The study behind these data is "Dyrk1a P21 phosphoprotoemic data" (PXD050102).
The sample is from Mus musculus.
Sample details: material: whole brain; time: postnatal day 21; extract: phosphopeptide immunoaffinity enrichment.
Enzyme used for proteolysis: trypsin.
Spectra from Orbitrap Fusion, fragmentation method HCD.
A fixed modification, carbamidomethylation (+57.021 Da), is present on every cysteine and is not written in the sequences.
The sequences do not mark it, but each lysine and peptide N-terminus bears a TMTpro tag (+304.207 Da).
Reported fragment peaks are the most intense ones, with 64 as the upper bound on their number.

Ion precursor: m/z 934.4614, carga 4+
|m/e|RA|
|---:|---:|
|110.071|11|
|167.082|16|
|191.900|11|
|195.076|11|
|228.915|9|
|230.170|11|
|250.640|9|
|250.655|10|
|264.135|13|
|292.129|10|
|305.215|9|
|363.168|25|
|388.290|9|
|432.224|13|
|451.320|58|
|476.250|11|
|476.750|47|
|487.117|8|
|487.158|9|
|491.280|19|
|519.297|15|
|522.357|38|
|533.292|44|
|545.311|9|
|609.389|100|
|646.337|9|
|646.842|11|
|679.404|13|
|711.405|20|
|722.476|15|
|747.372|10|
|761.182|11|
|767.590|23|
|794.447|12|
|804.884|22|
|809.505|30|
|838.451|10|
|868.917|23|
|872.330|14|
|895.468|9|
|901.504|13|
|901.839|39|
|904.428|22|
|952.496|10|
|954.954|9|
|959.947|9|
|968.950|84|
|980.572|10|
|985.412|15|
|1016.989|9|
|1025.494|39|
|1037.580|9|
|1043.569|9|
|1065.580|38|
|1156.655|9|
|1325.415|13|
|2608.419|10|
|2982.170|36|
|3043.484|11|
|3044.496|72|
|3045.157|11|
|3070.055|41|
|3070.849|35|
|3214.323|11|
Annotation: 451.320 (y1 +K) | 522.357 (y2 +A) | 609.389 (y3 +S) | 722.476 (y4 +L) | 809.505 (y5 +S) | 1043.569 (y7 +SM(+15.99)) | 1156.655 (y8 +L) | 711.405 (y11++ +PPA) | 838.451 (b5) | 895.468 (b6 +G) | 952.496 (b7 +G) | 476.750 (b7++) | 1065.580 (b8 +L) | 533.292 (b8++) | 646.337 (b10++ +PE) | 747.372 (b12++ +SD) | 804.884 (b13++ +D) | 868.917 (b14++ +Q) | 904.428 (b15++ +A) | 968.950 (b16++ +E) | 1025.494 (b17++ +L) | 679.404 (y11-CH4SO++) | 794.447 (y13-H3PO4++) | 959.947 (b16-H2O++) | 1016.989 (b17-NH3++) | 1037.580 (a8) | 110.071 (imm H) | 305.215 (whole tag) | 646.842 (b10++ iso1)
Rank 1: HSHTAGGLPESDDQAELPS(+79.97)PPALSM(+15.99)SLSAK
How sure: 0.99
PTMs: phosphorylation on S19 and oxidation on M25; Intensity explained: 55%; Protein match: Neuron navigator 1 (Nav1, Q8CH77); Position in protein: 961-990; Neutral mass: 3733.816 Da; Order not fixed by the main ion series: H1-A5, P9-E10, S11-D12, P18-S19, P20-A22, S24-M25